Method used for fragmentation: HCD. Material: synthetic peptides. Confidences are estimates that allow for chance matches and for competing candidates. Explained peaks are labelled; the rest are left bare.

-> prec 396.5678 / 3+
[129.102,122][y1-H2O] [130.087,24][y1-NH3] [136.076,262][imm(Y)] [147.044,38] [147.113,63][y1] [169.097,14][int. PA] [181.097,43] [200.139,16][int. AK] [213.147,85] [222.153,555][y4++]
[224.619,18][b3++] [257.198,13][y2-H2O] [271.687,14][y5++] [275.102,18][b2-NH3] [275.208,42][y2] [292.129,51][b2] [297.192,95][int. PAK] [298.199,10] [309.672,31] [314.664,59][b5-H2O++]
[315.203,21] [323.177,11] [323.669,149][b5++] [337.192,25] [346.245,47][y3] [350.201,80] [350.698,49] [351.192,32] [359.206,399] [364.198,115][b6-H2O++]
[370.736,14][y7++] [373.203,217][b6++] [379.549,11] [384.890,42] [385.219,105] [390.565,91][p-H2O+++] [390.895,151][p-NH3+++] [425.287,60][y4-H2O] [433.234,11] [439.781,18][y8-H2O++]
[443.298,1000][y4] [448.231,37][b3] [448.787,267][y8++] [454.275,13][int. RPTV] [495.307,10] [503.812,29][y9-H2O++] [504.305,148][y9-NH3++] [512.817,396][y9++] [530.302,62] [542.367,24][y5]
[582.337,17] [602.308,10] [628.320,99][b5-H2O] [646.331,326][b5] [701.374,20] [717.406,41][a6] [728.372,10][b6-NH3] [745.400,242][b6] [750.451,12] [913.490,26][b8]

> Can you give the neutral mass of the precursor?
1186.682 Da, obtained as 3 × (m/z − 1.00728).

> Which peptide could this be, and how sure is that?
YQRPTVPAKK
Estimated probability: 0.99

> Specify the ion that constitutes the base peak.
Identity of m/z 443.298: y4 - the last 4 residues (PAKK), charge 1+.

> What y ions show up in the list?
y1, y2, y3, y4, y5, y7, y8 and y9.

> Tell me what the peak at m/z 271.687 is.
m/z 271.687 is assigned as y5++, that is, the last 5 residues (VPAKK), charge 2+.